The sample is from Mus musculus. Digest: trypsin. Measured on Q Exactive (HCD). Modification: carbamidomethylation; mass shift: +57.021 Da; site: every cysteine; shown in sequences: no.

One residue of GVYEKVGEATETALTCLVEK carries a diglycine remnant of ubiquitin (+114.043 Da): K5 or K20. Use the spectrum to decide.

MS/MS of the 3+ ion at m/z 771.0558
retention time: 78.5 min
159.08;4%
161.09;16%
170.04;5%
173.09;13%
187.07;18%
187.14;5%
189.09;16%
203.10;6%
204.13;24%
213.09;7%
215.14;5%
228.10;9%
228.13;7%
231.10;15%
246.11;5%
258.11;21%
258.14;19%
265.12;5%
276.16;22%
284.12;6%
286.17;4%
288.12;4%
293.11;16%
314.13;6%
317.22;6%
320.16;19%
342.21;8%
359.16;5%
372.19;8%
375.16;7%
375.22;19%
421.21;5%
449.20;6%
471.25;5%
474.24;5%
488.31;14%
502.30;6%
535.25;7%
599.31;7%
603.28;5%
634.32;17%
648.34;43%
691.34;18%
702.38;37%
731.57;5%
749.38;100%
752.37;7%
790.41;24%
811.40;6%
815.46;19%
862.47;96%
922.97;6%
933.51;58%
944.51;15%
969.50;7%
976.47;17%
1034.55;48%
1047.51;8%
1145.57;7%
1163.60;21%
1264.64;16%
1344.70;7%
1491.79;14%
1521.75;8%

The modification lies on K5, hence GVYEK(+114.04)VGEATETALTCLVEK. Take y6 at 749.38, y7 at 862.47 and y8 at 933.51: this evidence fits K5 and not K20.

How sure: 0.99
Labelled peaks:
159.08  int. GE-CO
173.09  int. AT
187.07  int. GE
187.14  int. LT-CO
203.10  int. TE-CO
213.09  int. TE-H2O
215.14  int. LT
231.10  int. TE
258.11  int. GEA
258.14  y2-H2O
265.12  int. YE-CO
276.16  y2
286.17  int. TAL
293.11  int. YE
320.16  b3
342.21  int. K(+114.04)V
359.16  int. GEAT
372.19  int. EK(+114.04)
375.22  y3
421.21  a4
449.20  b4
471.25  int. EK(+114.04)V
474.24  int. TCLV
488.31  y4
535.25  int. YEK(+114.04)
634.32  int. VYEK(+114.04)
648.34  y5
691.34  b5
749.38  y6
752.37  y14-H2O^2
790.41  b6
862.47  y7
922.97  y16-H2O^2
933.51  y8
976.47  b8
1034.55  y9
1047.51  b9
1145.57  y10-H2O
1163.60  y10
1264.64  y11
1521.75  y14